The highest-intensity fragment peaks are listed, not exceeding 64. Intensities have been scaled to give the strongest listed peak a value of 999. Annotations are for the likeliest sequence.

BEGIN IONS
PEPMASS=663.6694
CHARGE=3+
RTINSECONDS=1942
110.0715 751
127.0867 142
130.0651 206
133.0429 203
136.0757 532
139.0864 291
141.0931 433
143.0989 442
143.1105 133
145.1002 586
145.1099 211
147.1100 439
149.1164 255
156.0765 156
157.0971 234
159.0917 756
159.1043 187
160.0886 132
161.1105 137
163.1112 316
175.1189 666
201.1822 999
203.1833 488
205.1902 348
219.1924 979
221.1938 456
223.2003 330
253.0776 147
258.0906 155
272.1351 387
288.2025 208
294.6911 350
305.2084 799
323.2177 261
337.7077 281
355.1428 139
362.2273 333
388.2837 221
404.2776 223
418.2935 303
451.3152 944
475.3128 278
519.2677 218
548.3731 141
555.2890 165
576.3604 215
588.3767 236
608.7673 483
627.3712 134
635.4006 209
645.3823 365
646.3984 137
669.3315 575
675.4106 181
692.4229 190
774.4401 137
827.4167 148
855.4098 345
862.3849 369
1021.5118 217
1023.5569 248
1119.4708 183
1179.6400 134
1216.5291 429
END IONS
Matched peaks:
451.3152  y1
588.3767  y2
294.6911  y2²⁺
675.4106  y3
1021.5118  y6
272.1351  b2
555.2890  b5
669.3315  b6
855.4098  b7
827.4167  a7
110.0715  H immonium
133.0429  C(cam) immonium
159.0917  W immonium
Putative peptide: RDPSVNWIC(+57.02)DASHK(+304.21) (confidence 99%)
Modifications: carbamidomethylation on C9 and an iTRAQ 8-plex tag on K14
Formula: C78[13C]7H133N26[15N]O26S
Calculated monoisotopic mass: 1987.9841 Da
Intensity explained: 25%
Backbone bonds with an ion: 8 of 13
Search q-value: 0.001
From protein: Ribosomal protein L15 (C7M84_003377, A0A423TN92)
Location: 144-157
Species: Penaeus vannamei
Measured neutral mass: 1987.986 Da

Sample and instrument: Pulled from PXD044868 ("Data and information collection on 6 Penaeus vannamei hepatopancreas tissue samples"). Species: Penaeus vannamei. The sample: material: hepatopancreas; treatment: white spot syndrome virus infection; time: 12 h post infection. Protease: trypsin. Which instrument? Q Exactive HF.